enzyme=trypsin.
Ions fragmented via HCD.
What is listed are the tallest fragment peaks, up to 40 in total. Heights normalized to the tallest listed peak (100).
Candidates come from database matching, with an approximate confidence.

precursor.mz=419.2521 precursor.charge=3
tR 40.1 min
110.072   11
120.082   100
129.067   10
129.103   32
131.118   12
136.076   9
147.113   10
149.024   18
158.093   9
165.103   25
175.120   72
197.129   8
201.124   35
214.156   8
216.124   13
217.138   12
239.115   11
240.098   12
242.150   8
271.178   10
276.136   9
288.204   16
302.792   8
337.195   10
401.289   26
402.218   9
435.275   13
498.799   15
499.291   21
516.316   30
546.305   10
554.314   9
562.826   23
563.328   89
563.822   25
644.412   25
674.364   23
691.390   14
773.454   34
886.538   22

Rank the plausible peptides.
IQQIEKDILR, almost certain, 99%

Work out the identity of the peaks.
- y1-NH3, 158.093
- y1, 175.120
- a2, 214.156
- b2, 242.150
- y2-NH3, 271.178
- y2, 288.204
- y3, 401.289
- y8-H2O^2, 498.799
- y4-NH3, 499.291
- y4, 516.316
- y9-H2O^2, 562.826
- y5, 644.412
- y6, 773.454
- y7, 886.538

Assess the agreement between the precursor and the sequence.
With a calculated m/z of 419.2505, the error comes to +3.9 ppm.

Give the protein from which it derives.
Adenomatous polyposis coli protein (Apc, Q61315, Mus musculus), residues 219 to 228; number of other genes with the same peptide: 1.